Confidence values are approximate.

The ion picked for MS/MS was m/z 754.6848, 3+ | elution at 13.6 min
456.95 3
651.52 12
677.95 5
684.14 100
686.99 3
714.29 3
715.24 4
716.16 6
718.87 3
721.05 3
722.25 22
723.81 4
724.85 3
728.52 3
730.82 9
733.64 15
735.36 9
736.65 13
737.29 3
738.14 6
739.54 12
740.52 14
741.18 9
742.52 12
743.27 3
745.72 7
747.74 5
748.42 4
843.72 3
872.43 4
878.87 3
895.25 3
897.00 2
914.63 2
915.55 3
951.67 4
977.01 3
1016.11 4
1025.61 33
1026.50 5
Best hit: VLEDHGMPMDDDQYALLTAK
Confidence: highly likely, 90%
Also possible: none close
Mass error: -0.8 ppm
Intensity explained: 50%
Precursor neutral mass: 2261.033 Da
Residues whose order the peaks leave open: V1-L2, E3-G6, P8-Q13, Y14-K20
Assigned peaks:
456.95 3 n/a
651.52 12 b6
677.95 5 n/a
684.14 100 y18³⁺
686.99 3 n/a
714.29 3 n/a
715.24 4 n/a
716.16 6 n/a
718.87 3 n/a
721.05 3 n/a
722.25 22 n/a
723.81 4 n/a
724.85 3 n/a
728.52 3 n/a
730.82 9 n/a
733.64 15 b13-H2O²⁺ or b13-NH3²⁺
735.36 9 n/a
736.65 13 n/a
737.29 3 n/a
738.14 6 n/a
739.54 12 n/a
740.52 14 n/a
741.18 9 y13²⁺
742.52 12 b13²⁺
743.27 3 n/a
745.72 7 n/a
747.74 5 n/a
748.42 4 n/a
843.72 3 n/a
872.43 4 n/a
878.87 3 n/a
895.25 3 n/a
897.00 2 n/a
914.63 2 n/a
915.55 3 n/a
951.67 4 n/a
977.01 3 n/a
1016.11 4 n/a
1025.61 33 y18²⁺
1026.50 5 n/a

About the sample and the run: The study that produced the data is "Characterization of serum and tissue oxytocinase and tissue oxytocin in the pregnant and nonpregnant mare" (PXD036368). Sample origin: Equus caballus. The study characterizes oxytocinase (LNPEP) and oxytocin (OXT) in mares across reproductive states and tissues. For LC-MS/MS, SDS-PAGE gel bands at the expected molecular weights of LNPEP (about 115-150 kDa) and OXT (about 10-17 kDa) were excised from equine tissue extracts to confirm protein identity. The peptides come from proteins digested with trypsin. The instrument in this experiment was Orbitrap Fusion. The fragment scans are low resolution (about ±0.5 m/z).